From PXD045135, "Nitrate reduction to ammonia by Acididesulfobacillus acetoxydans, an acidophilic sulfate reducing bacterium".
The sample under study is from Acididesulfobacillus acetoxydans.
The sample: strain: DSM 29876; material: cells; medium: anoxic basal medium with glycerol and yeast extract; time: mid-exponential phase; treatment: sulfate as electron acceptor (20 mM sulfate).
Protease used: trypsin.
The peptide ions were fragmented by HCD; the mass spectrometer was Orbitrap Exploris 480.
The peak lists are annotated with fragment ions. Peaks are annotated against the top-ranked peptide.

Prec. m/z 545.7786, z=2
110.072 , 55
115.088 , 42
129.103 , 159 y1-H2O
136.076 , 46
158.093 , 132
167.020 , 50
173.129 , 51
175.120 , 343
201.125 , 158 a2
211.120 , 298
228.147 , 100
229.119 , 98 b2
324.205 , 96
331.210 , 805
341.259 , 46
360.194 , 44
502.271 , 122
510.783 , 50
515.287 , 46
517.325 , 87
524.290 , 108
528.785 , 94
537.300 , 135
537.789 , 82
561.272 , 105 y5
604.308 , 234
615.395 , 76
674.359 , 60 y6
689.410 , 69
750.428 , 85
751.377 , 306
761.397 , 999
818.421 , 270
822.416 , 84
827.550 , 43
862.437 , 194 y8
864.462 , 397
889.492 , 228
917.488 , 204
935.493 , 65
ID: VETSLGPEMK (90%)
Theoretical neutral mass: 1089.5376 Da; Precursor error: +4.6 ppm; Share of listed intensity explained: 12%; Protein's organism: Acididesulfobacillus acetoxydans; Order not shown by the fragments: V1-E2, T3-S4, G6-K10
Another precursor seems to contribute: ARLFGTDGVR (2+, m/z 546.30): 175.12 -> y1, 228.15 -> b2, 331.21 -> y3, 604.31 -> y6, 751.38 -> y7, 761.40 -> b7, 818.42 -> b8, 864.46 -> y8, 917.49 -> b9